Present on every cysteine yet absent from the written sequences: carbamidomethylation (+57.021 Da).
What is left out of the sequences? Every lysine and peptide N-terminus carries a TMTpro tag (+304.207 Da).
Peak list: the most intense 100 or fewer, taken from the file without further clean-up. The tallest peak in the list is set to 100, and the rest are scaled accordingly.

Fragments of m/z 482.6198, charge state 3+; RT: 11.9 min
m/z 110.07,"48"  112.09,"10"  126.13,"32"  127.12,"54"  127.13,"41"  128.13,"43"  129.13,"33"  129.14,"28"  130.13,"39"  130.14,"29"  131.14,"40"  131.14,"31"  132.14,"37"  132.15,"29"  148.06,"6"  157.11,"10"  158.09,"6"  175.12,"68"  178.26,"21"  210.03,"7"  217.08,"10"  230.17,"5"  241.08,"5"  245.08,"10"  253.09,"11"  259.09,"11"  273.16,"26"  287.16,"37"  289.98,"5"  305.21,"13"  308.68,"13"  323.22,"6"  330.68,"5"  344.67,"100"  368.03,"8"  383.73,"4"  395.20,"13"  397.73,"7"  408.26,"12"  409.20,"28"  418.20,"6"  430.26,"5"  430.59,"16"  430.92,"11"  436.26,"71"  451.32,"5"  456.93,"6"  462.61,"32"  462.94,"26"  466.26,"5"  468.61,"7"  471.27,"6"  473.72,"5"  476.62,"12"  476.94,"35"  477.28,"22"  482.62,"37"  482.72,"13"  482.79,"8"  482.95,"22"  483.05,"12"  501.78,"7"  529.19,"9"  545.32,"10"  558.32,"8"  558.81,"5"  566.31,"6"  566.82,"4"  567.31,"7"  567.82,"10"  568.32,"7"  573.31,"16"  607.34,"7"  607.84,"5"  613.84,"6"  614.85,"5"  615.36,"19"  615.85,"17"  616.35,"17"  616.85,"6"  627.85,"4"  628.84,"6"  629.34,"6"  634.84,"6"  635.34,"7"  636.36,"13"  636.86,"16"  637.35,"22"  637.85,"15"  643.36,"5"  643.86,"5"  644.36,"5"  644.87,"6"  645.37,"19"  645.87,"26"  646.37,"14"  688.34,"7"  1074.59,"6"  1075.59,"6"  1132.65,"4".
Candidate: FRGEHALRR
Match probability: 0.98
PTMs: only the fixed ones
Calculated mass: 1444.8336 Da
Precursor error: +2.7 ppm
Matched intensity: 45%
Cleavages seen: 5 of 8
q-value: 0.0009
Precursor neutral mass: 1444.838 Da
Fragment annotation: 175.12: y1, 397.73: b4^2+, 466.26: b5^2+, 501.78: b6^2+, 558.32: b7^2+, 157.11: y1-18, 158.09: y1-17, 476.62: p-18^3+, 476.94: p-17^3+, 482.62: p^3+, 110.07: imm H, 112.09: imm R-17, 305.21: intact tag, 126.13: tag reporter, 127.12: tag reporter, 127.13: tag reporter, 128.13: tag reporter, 129.13: tag reporter, 129.14: tag reporter, 130.13: tag reporter, 130.14: tag reporter, 131.14: tag reporter, 131.14: tag reporter, 132.14: tag reporter, 132.15: tag reporter, 477.28: p-17^3+ isotope, 482.95: p^3+ isotope

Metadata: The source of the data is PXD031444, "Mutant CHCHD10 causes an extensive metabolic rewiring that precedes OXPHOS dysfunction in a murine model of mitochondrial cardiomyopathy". Taxonomy: Mus musculus. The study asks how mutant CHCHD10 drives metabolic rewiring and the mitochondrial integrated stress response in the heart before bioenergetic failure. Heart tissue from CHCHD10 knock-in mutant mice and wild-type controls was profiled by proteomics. The digest was prepared with trypsin. Instrument used: Orbitrap Fusion Lumos. Fragmentation used: HCD.